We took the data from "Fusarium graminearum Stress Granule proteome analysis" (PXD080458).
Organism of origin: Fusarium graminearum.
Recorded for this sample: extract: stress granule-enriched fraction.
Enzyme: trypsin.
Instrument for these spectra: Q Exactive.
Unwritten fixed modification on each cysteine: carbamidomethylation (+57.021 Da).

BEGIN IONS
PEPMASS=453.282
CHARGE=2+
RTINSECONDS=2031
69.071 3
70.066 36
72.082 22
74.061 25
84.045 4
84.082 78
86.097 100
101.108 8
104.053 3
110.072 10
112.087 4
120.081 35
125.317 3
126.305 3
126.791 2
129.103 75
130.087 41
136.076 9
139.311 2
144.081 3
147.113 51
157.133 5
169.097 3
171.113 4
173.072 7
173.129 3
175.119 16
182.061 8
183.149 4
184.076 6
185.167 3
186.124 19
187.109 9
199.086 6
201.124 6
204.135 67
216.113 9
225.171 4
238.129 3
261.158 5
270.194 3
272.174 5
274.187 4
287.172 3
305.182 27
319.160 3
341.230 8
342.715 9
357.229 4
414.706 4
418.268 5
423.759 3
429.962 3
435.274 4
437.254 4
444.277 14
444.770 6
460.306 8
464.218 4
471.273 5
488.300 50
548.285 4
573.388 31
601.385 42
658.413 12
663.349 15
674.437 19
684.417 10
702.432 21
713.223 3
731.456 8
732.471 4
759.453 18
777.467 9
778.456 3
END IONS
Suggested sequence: RLAFLTGK - confident
Calculated monoisotopic mass: 904.5494 Da
Intensity explained: 75%
Backbone bonds with an ion: 6 of 7
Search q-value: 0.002
From protein: HMG box domain-containing protein (FUG_LOCUS257677, A0A4E9DUW8)
Residues: 284-291
Annotation: 74.061 [imm(T)] | 84.082 [imm(K-NH3)] | 86.097 [imm(L/I)] | 101.108 [imm(K)] | 112.087 [imm(R-NH3)] | 120.081 [imm(F)] | 129.103 [y1-H2O] | 130.087 [y1-NH3] | 147.113 [y1] | 186.124 [y2-H2O] | 187.109 [y2-NH3] | 201.124 [y4-NH3^2+] | 204.135 [y2] | 270.194 [b2] | 287.172 [y3-H2O] | 305.182 [y3] | 341.230 [b3] | 342.715 [b6-H2O^2+] | 418.268 [y4] | 444.277 [precursor-H2O^2+] | 444.770 [precursor-NH3^2+] | 460.306 [a4] | 471.273 [b4-NH3] | 488.300 [b4] | 573.388 [a5] | 601.385 [b5] | 674.437 [a6] | 684.417 [b6-H2O] | 702.432 [b6] | 731.456 [a7] | 759.453 [b7]